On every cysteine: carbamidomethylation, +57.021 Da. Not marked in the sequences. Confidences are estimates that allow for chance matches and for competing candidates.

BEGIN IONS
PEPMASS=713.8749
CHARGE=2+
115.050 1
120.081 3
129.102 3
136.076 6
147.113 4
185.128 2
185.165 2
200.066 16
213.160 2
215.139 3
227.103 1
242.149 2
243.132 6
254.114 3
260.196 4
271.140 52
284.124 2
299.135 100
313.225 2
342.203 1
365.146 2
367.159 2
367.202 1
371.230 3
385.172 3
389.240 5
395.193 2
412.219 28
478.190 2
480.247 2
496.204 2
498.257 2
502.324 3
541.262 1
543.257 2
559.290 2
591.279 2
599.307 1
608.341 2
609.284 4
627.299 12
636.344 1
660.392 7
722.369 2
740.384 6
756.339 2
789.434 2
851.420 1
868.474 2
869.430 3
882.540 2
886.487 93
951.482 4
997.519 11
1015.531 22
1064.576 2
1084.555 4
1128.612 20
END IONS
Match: (fo)-GNVLEPEGTIEIK
Chance of being right: 85%
Molecular formula: C62H103N15O23; Matched intensity: 85%; Cleavages seen: 10 of 12; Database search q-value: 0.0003
Peak annotations: 129.102 -> y1-H2O+ | 147.113 -> y1+ | 185.165 -> internal VL-CO | 200.066 -> b2+ | 213.160 -> internal VL | 215.139 -> internal TI | 227.103 -> internal EP | 243.132 -> internal LE | 260.196 -> y2+ | 271.140 -> a3+ | 284.124 -> internal PEG | 299.135 -> b3+ | 342.203 -> internal VLE | 371.230 -> y3-H2O+ | 385.172 -> internal PEGT | 389.240 -> y3+ | 395.193 -> b4-NH3+ | 412.219 -> b4+ | 498.257 -> internal PEGTI | 502.324 -> y4+ | 541.262 -> b5+ | 627.299 -> internal PEGTIE | 660.392 -> y6+ | 789.434 -> y7+ | 868.474 -> y8-H2O+ | 886.487 -> y8+ | 997.519 -> y9-H2O+ | 1015.531 -> y9+ | 1128.612 -> y10+

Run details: Sample from Arabidopsis thaliana. Recorded for this sample: strain: Col-0; material: root; treatment: biotin 150 µM, 1 h; extract: streptavidin pull-down of biotinylated proteins. Digestion: trypsin. Acquisition was done on Q Exactive HF. Peaks come from MaxQuant's processed lists, in which most multiply charged fragments are given as 1+.